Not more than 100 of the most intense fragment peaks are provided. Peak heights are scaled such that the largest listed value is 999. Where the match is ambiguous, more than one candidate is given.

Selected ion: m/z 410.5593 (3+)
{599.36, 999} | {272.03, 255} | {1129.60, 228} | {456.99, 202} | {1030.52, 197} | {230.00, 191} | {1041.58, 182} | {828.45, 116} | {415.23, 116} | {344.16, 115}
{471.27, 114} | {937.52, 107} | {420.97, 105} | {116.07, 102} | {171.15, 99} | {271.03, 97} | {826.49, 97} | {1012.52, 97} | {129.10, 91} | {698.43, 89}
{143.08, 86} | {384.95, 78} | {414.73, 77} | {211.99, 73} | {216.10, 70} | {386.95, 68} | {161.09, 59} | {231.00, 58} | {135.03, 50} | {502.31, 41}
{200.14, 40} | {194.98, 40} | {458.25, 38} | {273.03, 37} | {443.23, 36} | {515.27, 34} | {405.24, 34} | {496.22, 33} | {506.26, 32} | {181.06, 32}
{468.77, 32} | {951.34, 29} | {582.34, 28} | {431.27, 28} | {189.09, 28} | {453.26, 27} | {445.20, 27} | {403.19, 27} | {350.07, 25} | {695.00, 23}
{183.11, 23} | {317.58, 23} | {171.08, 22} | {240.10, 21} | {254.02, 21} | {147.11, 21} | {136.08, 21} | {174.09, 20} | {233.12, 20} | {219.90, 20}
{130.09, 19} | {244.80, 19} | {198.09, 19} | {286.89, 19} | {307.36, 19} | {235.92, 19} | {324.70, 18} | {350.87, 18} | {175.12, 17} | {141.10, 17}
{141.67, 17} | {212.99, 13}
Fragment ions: 147.11 y1; 431.27 y3; 502.31 y4; 599.36 y5; 698.43 y6; 826.49 y7; 1041.58 y9; 189.09 b2; 129.10 y1-H2O; 130.09 y1-NH3; 582.34 y5-NH3; 405.24 y7-NH3++; 937.52 y8-NH3; 171.08 b2-H2O; 161.09 a2; 344.16 internal SQQ; 443.23 internal SQQV; 445.20 internal TSQQ; 453.26 internal PAQR
Leading candidate: STSQQVPAQRK
Assignment confidence: 0.99
Molecular formula: C50H88N18O18
Calculated monoisotopic mass: 1228.6524 Da
Precursor mass error: +3.0 ppm
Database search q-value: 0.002
Protein match: Protein spire homolog 1 (SPIRE1, Q08AE8)
Residues: 441-451
Organism: Homo sapiens
Measured neutral mass: 1228.656 Da
Stretches of unproven order: S1-T2, S3-Q4, Q9-R10

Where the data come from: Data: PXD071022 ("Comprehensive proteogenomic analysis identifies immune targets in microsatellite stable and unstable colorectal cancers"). Sample species: Homo sapiens. Recorded for this sample: material: primary tumor tissue (colon); clinical group: gastrointestinal stromal tumor; extract: HLA class I peptides (W6/32 immunoprecipitation). Undigested sample; no protease applied. Acquired on Orbitrap Ascend.